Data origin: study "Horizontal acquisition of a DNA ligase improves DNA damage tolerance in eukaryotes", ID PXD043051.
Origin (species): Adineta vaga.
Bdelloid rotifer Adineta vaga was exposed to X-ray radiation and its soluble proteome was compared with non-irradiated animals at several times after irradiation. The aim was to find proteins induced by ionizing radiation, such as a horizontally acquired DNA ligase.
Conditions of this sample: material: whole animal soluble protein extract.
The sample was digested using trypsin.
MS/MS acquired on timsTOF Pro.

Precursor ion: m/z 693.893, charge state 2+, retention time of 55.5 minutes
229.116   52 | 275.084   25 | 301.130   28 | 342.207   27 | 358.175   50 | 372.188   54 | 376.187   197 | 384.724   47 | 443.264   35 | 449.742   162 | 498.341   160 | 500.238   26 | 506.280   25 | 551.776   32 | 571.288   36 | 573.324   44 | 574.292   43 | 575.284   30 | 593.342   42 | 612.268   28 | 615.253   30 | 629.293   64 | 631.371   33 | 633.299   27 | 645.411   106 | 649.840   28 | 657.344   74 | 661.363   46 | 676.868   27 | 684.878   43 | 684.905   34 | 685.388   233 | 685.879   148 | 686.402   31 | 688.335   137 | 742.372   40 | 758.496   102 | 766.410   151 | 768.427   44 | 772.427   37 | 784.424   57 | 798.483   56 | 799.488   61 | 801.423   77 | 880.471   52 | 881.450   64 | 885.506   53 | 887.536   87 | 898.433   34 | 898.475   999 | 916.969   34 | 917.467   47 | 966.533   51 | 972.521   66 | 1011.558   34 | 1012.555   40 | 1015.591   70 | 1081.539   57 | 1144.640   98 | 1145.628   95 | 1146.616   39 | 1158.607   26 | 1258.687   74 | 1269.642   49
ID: KNEQELFPLLR
Confidence: very strong, 99%
PTMs: none
Formula: C63H103N17O18
Calculated monoisotopic mass: 1385.7667 Da
Intensity explained: 24%
Bond coverage: 7 of 10
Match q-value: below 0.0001
Observed mass: 1385.771 Da
Residues whose order the peaks leave open: P8-R11
Annotated peaks:
685.388: parent-NH3^2
498.341: y(4)
645.411: y(5)
758.496: y(6)
1144.640: y(9)
887.536: y(7)
1258.687: y(10)
1015.591: y(8)
629.293: b(5)
372.188: b(3)
684.878: parent-H2O^2
742.372: b(6)
612.268: b(5)-NH3
500.238: b(4)